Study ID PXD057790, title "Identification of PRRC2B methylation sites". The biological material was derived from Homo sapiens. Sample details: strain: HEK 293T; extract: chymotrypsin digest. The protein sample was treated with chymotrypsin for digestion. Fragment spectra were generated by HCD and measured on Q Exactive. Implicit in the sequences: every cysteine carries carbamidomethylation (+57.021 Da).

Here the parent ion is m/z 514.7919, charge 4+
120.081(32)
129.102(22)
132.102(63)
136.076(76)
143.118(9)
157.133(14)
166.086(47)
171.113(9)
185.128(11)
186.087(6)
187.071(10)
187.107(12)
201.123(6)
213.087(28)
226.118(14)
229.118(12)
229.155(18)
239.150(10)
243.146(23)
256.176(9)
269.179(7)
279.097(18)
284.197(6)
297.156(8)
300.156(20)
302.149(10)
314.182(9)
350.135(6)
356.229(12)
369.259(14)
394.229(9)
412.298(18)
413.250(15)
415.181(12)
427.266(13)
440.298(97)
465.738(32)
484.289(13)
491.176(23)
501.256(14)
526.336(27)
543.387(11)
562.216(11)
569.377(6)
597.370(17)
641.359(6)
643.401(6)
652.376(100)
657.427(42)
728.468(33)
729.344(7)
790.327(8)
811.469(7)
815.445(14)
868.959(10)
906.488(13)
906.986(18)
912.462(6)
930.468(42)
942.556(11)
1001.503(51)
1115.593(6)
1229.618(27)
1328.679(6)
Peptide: VRLAPDYDALDVANKIGII
Confidence in the match: confident, 99%
Alternatives: none in contention
Mods: none
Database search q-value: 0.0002
Annotated peaks:
  120.081 b2-NH3 2+
  132.102 y1
  136.076 immonium Y
  143.118 internal-VA-CO
  157.133 internal-LA-CO
  171.113 internal-VA
  185.128 internal-LA
  186.087 internal-AN
  187.071 internal-DA
  201.123 internal-LD-CO
  213.087 internal-PD
  229.118 internal-LD
  239.150 b2-NH3
  243.146 internal-NK
  256.176 b2
  269.179 b5 2+
  279.097 internal-DY
  284.197 y3-H2O
  300.156 internal-DAL
  314.182 internal-ANK
  350.135 internal-YDA
  356.229 internal-NKI
  369.259 b3
  413.250 internal-VANK
  415.181 internal-DALD
  427.266 internal-ANKI
  440.298 b4
  465.738 b8 2+
  491.176 internal-PDYD
  501.256 b9 2+
  543.387 y5
  562.216 internal-PDYDA
  652.376 b6
  657.427 y6
  728.468 y7
  815.445 b7
  906.488 b17 2+
  906.986 b17 2+ iso1
  912.462 b8-H2O
  930.468 b8
  942.556 y9
  1001.503 b9
  1229.618 b11
  1328.679 b12